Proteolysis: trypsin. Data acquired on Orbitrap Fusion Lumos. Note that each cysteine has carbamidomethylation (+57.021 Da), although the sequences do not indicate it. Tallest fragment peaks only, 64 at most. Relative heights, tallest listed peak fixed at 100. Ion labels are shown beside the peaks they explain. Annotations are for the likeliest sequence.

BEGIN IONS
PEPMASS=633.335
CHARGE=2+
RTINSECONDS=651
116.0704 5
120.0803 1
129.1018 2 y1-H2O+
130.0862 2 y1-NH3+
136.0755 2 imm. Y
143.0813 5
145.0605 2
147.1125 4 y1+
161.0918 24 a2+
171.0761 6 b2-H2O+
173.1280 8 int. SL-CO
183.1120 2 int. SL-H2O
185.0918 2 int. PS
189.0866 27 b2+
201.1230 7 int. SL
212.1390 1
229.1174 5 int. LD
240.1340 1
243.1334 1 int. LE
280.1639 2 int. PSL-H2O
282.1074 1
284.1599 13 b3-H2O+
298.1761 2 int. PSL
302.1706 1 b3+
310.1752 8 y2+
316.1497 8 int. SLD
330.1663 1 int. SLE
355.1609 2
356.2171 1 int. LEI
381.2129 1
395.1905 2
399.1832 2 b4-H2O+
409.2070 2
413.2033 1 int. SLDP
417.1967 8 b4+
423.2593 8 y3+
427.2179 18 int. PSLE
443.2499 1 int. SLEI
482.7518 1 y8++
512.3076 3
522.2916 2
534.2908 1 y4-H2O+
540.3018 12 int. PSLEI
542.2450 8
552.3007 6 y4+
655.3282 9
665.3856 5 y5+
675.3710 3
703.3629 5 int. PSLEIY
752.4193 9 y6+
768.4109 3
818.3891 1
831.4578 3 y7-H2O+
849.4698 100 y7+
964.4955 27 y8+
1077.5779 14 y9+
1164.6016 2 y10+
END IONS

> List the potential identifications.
{"TSLDPSLEIYK": "99%"}